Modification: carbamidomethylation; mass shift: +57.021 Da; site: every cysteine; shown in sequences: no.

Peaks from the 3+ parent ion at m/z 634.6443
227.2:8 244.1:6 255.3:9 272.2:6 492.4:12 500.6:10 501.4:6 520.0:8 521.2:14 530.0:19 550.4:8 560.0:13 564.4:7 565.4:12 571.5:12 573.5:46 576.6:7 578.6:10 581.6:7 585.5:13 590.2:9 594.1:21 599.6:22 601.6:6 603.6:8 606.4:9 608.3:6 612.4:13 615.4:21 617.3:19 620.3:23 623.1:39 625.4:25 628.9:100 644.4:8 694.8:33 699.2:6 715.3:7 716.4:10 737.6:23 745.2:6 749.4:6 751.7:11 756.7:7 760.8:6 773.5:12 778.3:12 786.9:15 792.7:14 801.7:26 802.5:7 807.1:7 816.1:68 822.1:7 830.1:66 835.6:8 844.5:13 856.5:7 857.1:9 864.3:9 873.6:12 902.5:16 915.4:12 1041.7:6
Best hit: SRGQSQAEREGTGSAQPR
Chance of being right: 0.99
Precursor mass error: +0.6 ppm
Backbone bonds with an ion: 10 of 17
From protein: Membrane-associated phosphatidylinositol transfer protein 1 isoform X1 (PITPNM1, A0ABM5F849)
Residues: 1225-1242
Neutral mass: 1900.911 Da
Order taken from the database: S1-R2, S5-A7, G13-Q16, P17-R18
Peaks accounted for:
227.2 8 b2-NH3
244.1 6 b2
255.3 9 y2-NH3
272.2 6 y2
492.4 12 none
500.6 10 none
501.4 6 none
520.0 8 none
521.2 14 none
530.0 19 y10++
550.4 8 none
560.0 13 none
564.4 7 none
565.4 12 b10++
571.5 12 none
573.5 46 none
576.6 7 none
578.6 10 none
581.6 7 none
585.5 13 none
590.2 9 none
594.1 21 b11++
599.6 22 none
601.6 6 none
603.6 8 none
606.4 9 none
608.3 6 none
612.4 13 none
615.4 21 y6
617.3 19 none
620.3 23 none
623.1 39 none
625.4 25 none
628.9 100 precursor-H2O+++
644.4 8 b6 or b12++
694.8 33 none
699.2 6 none
715.3 7 b7
716.4 10 y7 or b14++
737.6 23 y14++
745.2 6 none
749.4 6 none
751.7 11 none
756.7 7 none
760.8 6 none
773.5 12 y8
778.3 12 none
786.9 15 none
792.7 14 none
801.7 26 y15++
802.5 7 none
807.1 7 b16-H2O++
816.1 68 b16++
822.1 7 none
830.1 66 y16++
835.6 8 none
844.5 13 b8
856.5 7 none
857.1 9 none
864.3 9 none
873.6 12 none
902.5 16 y9
915.4 12 none
1041.7 6 y10-NH3

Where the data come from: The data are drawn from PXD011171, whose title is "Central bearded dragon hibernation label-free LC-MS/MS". Taxon: Pogona vitticeps. Protease for the digest: trypsin. The instrument used was Orbitrap Fusion Lumos. Fragment m/z values are accurate only to about 0.5.